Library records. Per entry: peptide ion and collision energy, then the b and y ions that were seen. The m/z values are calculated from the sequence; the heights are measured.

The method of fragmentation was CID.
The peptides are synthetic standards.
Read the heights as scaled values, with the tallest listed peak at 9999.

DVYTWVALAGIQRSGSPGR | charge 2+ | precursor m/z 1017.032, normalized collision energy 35
m/z 329.193 (I=216) [y3] | m/z 378.166 (I=81) [b3]
m/z 416.225 (I=179) [y4] | m/z 473.247 (I=247) [y5]
m/z 479.214 (I=189) [b4] | m/z 479.265 (I=189) [y9 2+]
m/z 507.776 (I=174) [y10 2+] | m/z 543.294 (I=240) [y11 2+]
m/z 560.279 (I=581) [y6] | m/z 599.836 (I=141) [y12 2+]
m/z 665.293 (I=175) [b5] | m/z 684.889 (I=150) [y14 2+]
m/z 716.380 (I=336) [y7] | m/z 737.396 (I=123) [b13 2+]
m/z 764.361 (I=152) [b6] | m/z 777.929 (I=487) [y15 2+]
m/z 809.423 (I=200) [b15 2+] | m/z 828.452 (I=543) [y16 2+]
m/z 835.398 (I=411) [b7] | m/z 844.438 (I=266) [y8]
m/z 852.939 (I=74) [b16 2+] | m/z 901.465 (I=213) [b17 2+]
m/z 909.984 (I=493) [y17 2+] | m/z 929.976 (I=298) [b18 2+]
m/z 948.483 (I=401) [b8] | m/z 957.522 (I=239) [y9]
m/z 959.518 (I=9999) [y18 2+] | m/z 1019.520 (I=28) [b9]
m/z 1076.541 (I=139) [b10] | m/z 1085.581 (I=370) [y11]
m/z 1189.625 (I=101) [b11] | m/z 1198.665 (I=211) [y12]
m/z 1269.702 (I=265) [y13] | m/z 1317.684 (I=73) [b12]
m/z 1368.771 (I=92) [y14] | m/z 1473.785 (I=546) [b13]
m/z 1554.850 (I=52) [y15] | m/z 1560.817 (I=132) [b14]
m/z 1617.838 (I=162) [b15] | m/z 1655.898 (I=10) [y16]
m/z 1704.870 (I=524) [b16] | m/z 1801.923 (I=41) [b17]
m/z 1858.945 (I=200) [b18]

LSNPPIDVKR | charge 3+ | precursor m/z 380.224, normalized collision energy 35
m/z 175.119 (I=90) [y1] | m/z 201.123 (I=3032) [b2]
m/z 259.158 (I=26) [y4 2+] | m/z 303.214 (I=113) [y2]
m/z 315.166 (I=286) [b3] | m/z 364.227 (I=408) [y6 2+]
m/z 402.282 (I=50) [y3] | m/z 412.219 (I=48) [b4]
m/z 412.753 (I=5966) [y7 2+] | m/z 469.775 (I=9999) [y8 2+]
m/z 509.272 (I=30) [b5] | m/z 513.291 (I=3269) [y9 2+]
m/z 517.309 (I=51) [y4] | m/z 630.393 (I=17) [y5]
m/z 727.446 (I=150) [y6] | m/z 737.383 (I=105) [b7]
m/z 824.499 (I=32) [y7] | m/z 964.546 (I=2) [b9]

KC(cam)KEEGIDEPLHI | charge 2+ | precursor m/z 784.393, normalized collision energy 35
m/z 269.161 (I=1282) [y2] | m/z 289.133 (I=512) [b2]
m/z 362.187 (I=30) [y6 2+] | m/z 382.245 (I=245) [y3]
m/z 417.228 (I=295) [b3] | m/z 418.729 (I=159) [y7 2+]
m/z 423.213 (I=112) [b7 2+] | m/z 447.240 (I=95) [y8 2+]
m/z 479.298 (I=1933) [y4] | m/z 545.248 (I=174) [b9 2+]
m/z 546.270 (I=496) [b4] | m/z 576.283 (I=113) [y10 2+]
m/z 608.340 (I=2685) [y5] | m/z 640.330 (I=605) [y11 2+]
m/z 650.316 (I=338) [b11 2+] | m/z 675.313 (I=1205) [b5]
m/z 718.846 (I=9999) [b12 2+] | m/z 720.345 (I=4394) [y12 2+]
m/z 723.367 (I=1489) [y6] | m/z 732.334 (I=749) [b6]
m/z 836.451 (I=290) [y7] | m/z 845.419 (I=1549) [b7]
m/z 893.473 (I=1498) [y8] | m/z 960.445 (I=5844) [b8]
m/z 1022.515 (I=1492) [y9] | m/z 1089.488 (I=2827) [b9]
m/z 1151.558 (I=1295) [y10] | m/z 1186.541 (I=138) [b10]
m/z 1279.653 (I=966) [y11] | m/z 1299.625 (I=2477) [b11]
m/z 1436.684 (I=53) [b12] | m/z 1439.683 (I=417) [y12]